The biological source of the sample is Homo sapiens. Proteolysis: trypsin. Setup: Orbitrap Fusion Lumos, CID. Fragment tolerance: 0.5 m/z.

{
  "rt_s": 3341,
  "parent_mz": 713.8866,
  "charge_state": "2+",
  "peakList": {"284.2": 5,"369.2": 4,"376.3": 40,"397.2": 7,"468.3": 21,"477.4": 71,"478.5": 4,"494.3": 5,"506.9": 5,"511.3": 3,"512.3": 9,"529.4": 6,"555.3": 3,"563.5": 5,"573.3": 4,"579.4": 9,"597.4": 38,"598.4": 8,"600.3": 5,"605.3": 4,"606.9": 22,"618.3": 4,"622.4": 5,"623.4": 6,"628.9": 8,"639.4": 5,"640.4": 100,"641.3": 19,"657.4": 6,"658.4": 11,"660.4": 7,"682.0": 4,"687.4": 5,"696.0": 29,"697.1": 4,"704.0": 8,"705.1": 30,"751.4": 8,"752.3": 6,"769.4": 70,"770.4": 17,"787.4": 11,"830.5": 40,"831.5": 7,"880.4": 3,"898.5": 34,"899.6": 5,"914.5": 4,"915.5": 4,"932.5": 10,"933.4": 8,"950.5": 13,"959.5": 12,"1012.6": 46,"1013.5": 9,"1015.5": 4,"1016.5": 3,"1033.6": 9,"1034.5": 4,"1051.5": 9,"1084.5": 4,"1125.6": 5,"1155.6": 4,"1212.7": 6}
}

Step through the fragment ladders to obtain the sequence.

With m/z 713.8866 and charge 2+, the precursor has a neutral mass of 1425.759 Da.

We read the y series from the C-terminus, starting from water plus a proton (19.018):
y1 376.3: +357.3 = K(+229.16)
y2 477.4: +101.1 = T
y3 640.4: +163.0 = Y
y4 769.4: +129.0 = E
y5 898.5: +129.1 = E
y6 1012.6: +114.1 = N
y7 1125.6: +113.0 = L/I
y8 1212.7: +87.1 = S
Difference between MH+ and the last y ion: 214.1 = a gap, perhaps D + V, or L/I + T

b fragments, read from the N-terminus, starting with one proton (1.007):
b 529.4: +528.4 = a gap of unknown composition
b 658.4: +129.0 = E
b 787.4: +129.0 = E
b 950.5: +163.1 = Y
b 1051.5: +101.0 = T
Going from the last b ion to the whole peptide (MH+ minus water): 357.3 = K(+229.16)

Reading, N- to C-terminus: [gap 214.1]SLNEEYTK[TMT6plex] (unresolved stretches are given as masses). Mass does not tell L from I, so L stands for either.

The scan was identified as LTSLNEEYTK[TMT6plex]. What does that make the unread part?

- LT: calculated 214.132, observed 214.1
Peptide mass: 1425.755 Da (calculated).

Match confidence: 99%
Annotation: y3 at 640.4; y2 at 477.4; y4 at 769.4; y6 at 1012.6; y1 at 376.3; y5 at 898.5; prec-H2O^2 at 705.1; y8^2 at 606.9; b8 at 950.5; b6 at 658.4; b7 at 787.4; b8-H2O at 932.5; b5-NH3 at 512.3; y6 M+1 at 1013.5; b9-H2O at 1033.6; b9 at 1051.5; y4-H2O at 751.4; b4-H2O at 397.2; y8 at 1212.7; b5 at 529.4; y3-NH3 at 623.4; y9^2 at 657.4; y6^2 at 506.9; b3-H2O at 284.2; y7 at 1125.6; y3-H2O at 622.4; y5 M+1 at 899.6; y7^2 at 563.5; y2 M+1 at 478.5; b5-H2O at 511.3; y5-H2O at 880.4